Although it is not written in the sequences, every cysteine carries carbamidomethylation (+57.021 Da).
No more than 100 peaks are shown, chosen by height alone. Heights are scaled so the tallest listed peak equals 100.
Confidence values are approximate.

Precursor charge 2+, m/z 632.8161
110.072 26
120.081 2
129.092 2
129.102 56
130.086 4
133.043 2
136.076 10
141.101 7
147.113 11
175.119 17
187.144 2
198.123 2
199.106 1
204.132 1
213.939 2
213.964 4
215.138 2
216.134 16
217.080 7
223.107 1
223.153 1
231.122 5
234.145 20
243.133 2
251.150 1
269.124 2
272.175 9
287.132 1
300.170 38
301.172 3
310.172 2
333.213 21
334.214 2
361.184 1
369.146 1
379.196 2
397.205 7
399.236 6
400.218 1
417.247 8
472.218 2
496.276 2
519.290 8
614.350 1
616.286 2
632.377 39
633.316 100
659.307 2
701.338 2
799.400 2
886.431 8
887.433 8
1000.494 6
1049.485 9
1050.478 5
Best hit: SKYSATMVSYK, confident
PTMs: none
Formula: C56H89N13O18S
Mass error: +0.6 ppm
Cleavages seen: 7 of 10
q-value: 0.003
Stretches of unproven order: S1-K2, A5-M7
Peak labels:
129.102	y1-H2O
130.086	y1-NH3
136.076	immonium Y
147.113	y1
198.123	b2-H2O
199.106	b2-NH3
216.134	b2
310.172	y2
361.184	b3-H2O
379.196	b3
397.205	y3
496.276	y4
799.400	y7
886.431	y8
887.433	y8 13C
1049.485	y9

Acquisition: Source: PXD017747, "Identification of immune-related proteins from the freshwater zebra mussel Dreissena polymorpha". The sample is from Dreissena polymorpha. Proteins were cut into peptides with trypsin. Spectra were acquired on Q Exactive HF.